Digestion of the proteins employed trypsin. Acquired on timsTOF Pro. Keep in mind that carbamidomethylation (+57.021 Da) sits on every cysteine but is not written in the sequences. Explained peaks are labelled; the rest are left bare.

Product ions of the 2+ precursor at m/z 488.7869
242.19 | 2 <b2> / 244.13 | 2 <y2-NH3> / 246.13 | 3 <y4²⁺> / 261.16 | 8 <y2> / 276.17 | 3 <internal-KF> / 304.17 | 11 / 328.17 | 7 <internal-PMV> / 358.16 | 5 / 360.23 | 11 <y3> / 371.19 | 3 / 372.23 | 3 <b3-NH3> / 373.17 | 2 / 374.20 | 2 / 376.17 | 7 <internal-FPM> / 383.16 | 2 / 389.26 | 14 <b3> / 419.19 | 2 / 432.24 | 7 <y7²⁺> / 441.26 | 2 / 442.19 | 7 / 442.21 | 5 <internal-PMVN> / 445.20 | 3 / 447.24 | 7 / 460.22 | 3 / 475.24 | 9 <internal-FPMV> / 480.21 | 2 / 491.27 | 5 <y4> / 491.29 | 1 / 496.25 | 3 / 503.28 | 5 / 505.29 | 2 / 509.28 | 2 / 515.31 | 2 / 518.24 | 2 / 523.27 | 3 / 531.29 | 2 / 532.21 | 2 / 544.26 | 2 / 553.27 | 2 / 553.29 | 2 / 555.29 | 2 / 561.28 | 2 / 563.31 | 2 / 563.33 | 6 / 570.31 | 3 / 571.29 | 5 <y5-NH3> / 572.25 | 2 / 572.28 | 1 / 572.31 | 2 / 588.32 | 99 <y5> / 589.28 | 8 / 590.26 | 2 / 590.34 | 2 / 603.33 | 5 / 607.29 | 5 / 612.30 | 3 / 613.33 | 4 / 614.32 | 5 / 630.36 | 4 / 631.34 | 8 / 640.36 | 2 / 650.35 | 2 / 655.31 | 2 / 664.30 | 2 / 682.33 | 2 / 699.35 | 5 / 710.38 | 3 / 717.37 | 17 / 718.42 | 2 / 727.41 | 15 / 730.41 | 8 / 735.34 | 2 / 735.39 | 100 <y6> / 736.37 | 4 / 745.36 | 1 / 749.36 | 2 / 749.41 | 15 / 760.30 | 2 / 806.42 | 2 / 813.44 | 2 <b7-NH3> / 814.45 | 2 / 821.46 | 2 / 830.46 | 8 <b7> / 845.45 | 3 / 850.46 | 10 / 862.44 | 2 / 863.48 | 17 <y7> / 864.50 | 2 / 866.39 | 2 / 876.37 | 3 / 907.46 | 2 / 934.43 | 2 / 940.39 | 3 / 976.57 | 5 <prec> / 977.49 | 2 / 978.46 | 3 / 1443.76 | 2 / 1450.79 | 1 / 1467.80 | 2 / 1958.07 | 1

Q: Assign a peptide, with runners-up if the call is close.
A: IKFPMVNK, probability 99%

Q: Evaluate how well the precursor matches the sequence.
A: Calc. m/z 488.7861, error +1.7 ppm.